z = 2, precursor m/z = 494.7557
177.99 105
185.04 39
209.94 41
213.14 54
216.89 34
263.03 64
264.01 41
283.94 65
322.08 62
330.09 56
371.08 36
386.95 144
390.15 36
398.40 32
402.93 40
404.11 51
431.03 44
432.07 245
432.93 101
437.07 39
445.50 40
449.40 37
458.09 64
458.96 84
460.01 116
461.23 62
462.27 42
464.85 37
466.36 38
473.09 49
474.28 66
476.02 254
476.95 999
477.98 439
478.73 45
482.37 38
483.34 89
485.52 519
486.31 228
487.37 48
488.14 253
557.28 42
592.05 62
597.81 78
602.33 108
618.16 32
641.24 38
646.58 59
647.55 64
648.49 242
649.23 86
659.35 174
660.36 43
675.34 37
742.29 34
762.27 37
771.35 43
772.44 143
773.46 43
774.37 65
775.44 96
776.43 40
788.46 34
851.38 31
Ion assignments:
  386.95 y7++
  485.52 precursor-H2O++
  557.28 b6
  602.33 y5
  641.24 y6-H2O
  659.35 y6
  660.36 y6 isotope
  772.44 y7
  773.46 y7 isotope
Top hit: TDLGGLQER
ID confidence: 0.90
Calculated mass: 987.4985 Da
Precursor error: -1.7 ppm
Peptide ends: one end was not made by the enzyme
Residues the ladder does not order: T1-D2, G5-L6, Q7-R9

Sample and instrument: Proteins were cut into peptides with trypsin. The data were collected using CID fragmentation. Expect fragment mass errors of up to 0.5 m/z.